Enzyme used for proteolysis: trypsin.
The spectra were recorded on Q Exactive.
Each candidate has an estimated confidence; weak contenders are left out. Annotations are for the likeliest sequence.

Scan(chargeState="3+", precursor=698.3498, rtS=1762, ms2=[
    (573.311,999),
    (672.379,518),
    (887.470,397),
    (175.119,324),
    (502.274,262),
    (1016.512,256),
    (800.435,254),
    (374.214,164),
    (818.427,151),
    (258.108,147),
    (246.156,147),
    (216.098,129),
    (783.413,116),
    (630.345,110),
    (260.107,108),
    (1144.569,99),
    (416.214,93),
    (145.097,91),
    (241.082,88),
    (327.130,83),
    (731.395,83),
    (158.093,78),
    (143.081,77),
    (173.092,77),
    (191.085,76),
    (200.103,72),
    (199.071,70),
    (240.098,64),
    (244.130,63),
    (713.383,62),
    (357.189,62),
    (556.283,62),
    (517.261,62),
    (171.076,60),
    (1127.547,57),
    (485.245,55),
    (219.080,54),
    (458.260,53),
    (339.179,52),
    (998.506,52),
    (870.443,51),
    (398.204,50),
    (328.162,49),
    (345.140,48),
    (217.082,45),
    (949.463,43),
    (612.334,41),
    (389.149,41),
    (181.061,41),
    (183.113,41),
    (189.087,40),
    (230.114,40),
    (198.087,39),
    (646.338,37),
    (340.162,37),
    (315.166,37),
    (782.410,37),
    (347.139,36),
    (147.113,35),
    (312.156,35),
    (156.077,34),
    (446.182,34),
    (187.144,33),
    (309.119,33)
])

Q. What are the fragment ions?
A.
175.12  y1 +R
246.16  y2 +A
374.21  y3 +Q
502.27  y4 +Q
573.31  y5 +A
672.38  y6 +V
800.44  y7 +Q
887.47  y8 +S
1016.51  y9 +E
1144.57  y10 +Q
173.09  b2 +TA
416.21  b4 +KD
517.26  b5 +T
630.35  b6 +L
731.40  b7 +T
818.43  b8 +S
949.46  b9 +M
158.09  y1-NH3
357.19  y3-NH3
485.25  y4-NH3
556.28  y5-NH3
783.41  y7-NH3
870.44  y8-NH3
998.51  y9-H2O
1127.55  y10-NH3
398.20  b4-H2O
612.33  b6-H2O
713.38  b7-H2O
145.10  a2
171.08  TS-H2O internal
189.09  TS internal
191.09  SM-CO internal
198.09  SQ-H2O internal
199.07  DT-H2O internal
200.10  AQ internal
216.10  SQ internal
217.08  DT internal
219.08  SM internal
230.11  QE-CO internal
240.10  QE-H2O internal
244.13  KD internal
258.11  QE internal
260.11  MQ internal
315.17  AKD internal
327.13  QES-H2O internal
328.16  AQQ internal
345.14  QES internal
347.14  SMQ internal
389.15  MQE internal
458.26  KDTL internal

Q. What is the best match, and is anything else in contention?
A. TAKDTLTSMQESQVAQQAR (0.99)

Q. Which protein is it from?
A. Apolipoprotein C-III (APOC3, P0DN28), residues 40 to 58.

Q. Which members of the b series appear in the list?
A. b2, b4, b5, b6, b7, b8 and b9.